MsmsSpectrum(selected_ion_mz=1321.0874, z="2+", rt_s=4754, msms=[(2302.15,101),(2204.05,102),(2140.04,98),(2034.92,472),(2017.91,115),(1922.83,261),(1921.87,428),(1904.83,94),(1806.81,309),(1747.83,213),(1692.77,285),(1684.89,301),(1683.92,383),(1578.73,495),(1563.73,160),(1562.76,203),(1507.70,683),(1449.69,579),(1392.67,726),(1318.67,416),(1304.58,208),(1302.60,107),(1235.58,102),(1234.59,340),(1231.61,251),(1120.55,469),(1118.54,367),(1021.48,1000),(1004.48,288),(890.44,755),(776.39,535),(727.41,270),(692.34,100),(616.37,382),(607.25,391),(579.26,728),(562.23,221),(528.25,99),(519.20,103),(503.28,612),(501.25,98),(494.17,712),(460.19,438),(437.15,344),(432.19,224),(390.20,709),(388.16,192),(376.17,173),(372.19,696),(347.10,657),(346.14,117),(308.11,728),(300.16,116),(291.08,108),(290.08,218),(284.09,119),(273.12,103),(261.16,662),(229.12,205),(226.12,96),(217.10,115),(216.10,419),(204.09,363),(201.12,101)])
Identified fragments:
m/z 201.12: int(LD-CO)
m/z 229.12: int(LD)
m/z 261.16: y2
m/z 273.12: int(ASN)
m/z 290.08: int(C[+57.0215]E)
m/z 300.16: int(EGI)
m/z 308.11: b2
m/z 347.10: int(C[+57.0215]EG)
m/z 372.19: y3-H2O
m/z 388.16: int(NC[+57.0215]L)
m/z 390.20: y3
m/z 432.19: int(SNVM)
m/z 437.15: b3
m/z 460.19: int(C[+57.0215]EGI)
m/z 494.17: b4
m/z 501.25: int(NC[+57.0215]LI)
m/z 503.28: y4
m/z 519.20: int(MNC[+57.0215]L)
m/z 579.26: a5
m/z 607.25: b5
m/z 616.37: y5
m/z 776.39: y6
m/z 890.44: y7
m/z 1021.48: y8
m/z 1120.55: y9
m/z 1234.59: y10
m/z 1304.58: y11-NH3
m/z 1392.67: y12
m/z 1507.70: y13
m/z 1578.73: y14
m/z 1692.77: y15
m/z 1806.81: y16
m/z 1904.83: y17-NH3
m/z 2017.91: y18-NH3
m/z 2034.92: y18
Peptide candidates:
1. FC[+57.0215]EGILDNNADASNVMNC[+57.0215]LIENK (prob. 0.99)
Share of listed intensity explained: 69% | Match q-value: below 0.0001 | Measured neutral mass: 2640.160 Da

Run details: Taxon: Dreissena polymorpha. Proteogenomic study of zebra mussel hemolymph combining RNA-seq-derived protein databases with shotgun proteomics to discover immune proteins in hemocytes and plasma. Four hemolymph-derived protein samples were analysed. Protease used: trypsin. The data come from Q Exactive.